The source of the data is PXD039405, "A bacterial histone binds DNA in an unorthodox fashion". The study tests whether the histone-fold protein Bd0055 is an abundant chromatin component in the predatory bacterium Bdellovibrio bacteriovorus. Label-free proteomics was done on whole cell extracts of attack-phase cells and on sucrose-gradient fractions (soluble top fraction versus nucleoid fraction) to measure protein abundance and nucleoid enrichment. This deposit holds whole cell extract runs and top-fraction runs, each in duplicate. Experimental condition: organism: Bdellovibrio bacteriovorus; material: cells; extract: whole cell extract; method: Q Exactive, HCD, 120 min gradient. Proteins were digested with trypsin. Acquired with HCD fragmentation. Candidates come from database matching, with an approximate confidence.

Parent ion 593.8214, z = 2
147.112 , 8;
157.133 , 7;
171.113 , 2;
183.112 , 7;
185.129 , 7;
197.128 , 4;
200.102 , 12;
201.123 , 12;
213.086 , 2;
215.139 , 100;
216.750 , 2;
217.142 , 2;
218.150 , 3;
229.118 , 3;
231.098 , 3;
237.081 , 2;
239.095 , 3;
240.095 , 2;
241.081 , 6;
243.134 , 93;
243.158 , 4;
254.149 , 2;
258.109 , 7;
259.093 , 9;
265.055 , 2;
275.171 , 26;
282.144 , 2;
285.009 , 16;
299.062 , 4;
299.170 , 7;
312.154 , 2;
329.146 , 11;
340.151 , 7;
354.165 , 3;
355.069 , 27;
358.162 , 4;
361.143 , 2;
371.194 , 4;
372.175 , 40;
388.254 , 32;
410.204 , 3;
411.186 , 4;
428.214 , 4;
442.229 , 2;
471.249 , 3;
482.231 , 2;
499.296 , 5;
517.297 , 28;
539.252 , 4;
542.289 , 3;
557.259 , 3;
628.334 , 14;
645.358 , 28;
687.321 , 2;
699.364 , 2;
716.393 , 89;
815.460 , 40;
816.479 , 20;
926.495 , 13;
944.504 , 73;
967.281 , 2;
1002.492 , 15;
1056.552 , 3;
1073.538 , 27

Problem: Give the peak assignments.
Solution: 147.112 -> y1, 218.150 -> y2, 275.171 -> y3, 388.254 -> y4, 517.297 -> y5, 645.358 -> y6, 716.393 -> y7, 815.460 -> y8, 944.504 -> y9, 1073.538 -> y10, 243.134 -> b2, 372.175 -> b3, 471.249 -> b4, 201.123 -> y2-NH3, 628.334 -> y6-NH3, 699.364 -> y7-NH3, 926.495 -> y9-H2O, 354.165 -> b3-H2O, 215.139 -> a2, 171.113 -> internal VA, 200.102 -> internal AQ, 229.118 -> internal EV, 231.098 -> internal EE-CO, 241.081 -> internal EE-H2O, 258.109 -> internal QE, 259.093 -> internal EE, 299.170 -> internal VAQ, 329.146 -> internal AQE, 340.151 -> internal EEV-H2O, 358.162 -> internal EEV, 371.194 -> internal QEL, 428.214 -> internal EVAQ, 442.229 -> internal AQEL

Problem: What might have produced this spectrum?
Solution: LEEVAQELGAK, high

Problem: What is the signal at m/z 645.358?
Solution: m/z 645.358 is identified as y6, representing the last 6 residues (QELGAK), charge 1+.

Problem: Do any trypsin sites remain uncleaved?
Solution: The peptide contains none.

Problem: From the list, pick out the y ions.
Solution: y1, y2, y3, y4, y5, y6, y7, y8, y9 and y10.

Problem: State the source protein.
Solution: Thioredoxin (B9G79_06925, A0A1Z3N778, Bdellovibrio bacteriovorus), residues 43 to 53.